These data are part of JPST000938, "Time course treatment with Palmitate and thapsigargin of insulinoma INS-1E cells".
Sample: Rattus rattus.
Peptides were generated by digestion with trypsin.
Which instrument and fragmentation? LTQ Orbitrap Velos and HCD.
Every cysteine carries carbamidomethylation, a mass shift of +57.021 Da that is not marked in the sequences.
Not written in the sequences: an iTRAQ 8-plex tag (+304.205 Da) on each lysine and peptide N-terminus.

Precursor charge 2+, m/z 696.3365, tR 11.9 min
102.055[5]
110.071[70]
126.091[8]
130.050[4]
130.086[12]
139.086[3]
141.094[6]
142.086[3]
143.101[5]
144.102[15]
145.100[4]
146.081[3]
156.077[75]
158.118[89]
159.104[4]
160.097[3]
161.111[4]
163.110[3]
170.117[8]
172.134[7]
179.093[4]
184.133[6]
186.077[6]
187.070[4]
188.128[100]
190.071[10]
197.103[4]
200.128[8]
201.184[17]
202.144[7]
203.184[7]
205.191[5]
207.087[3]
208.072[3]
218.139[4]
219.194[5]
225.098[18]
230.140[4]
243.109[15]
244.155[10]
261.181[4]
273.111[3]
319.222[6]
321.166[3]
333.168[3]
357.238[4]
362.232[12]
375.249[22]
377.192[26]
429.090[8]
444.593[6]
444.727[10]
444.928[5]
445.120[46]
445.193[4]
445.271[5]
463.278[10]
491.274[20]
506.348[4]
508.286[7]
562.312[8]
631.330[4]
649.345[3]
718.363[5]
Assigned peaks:
156.077  y1 +H
243.109  y2 +S
362.232  b1 +G
491.274  b2 +E
562.312  b3 +A
649.345  b4 +S
225.098  y2-18
631.330  b4-18
718.363  b5-18
463.278  a2
102.055  imm(E)
110.071  imm(H)
Sequences that fit:
#1 GEASSLNGESH 0.99
Modifications: only the fixed ones
Molecular formula: C49[13C]7H90N17[15N]O23
Monoisotopic mass: 1390.6631 Da
Mass error: -3.4 ppm
Cleavages seen: 6 of 10
From protein: YY1 associated factor 2 (Yaf2, D3ZII7)
Location: 304-314
Stretches of unproven order: S5-E9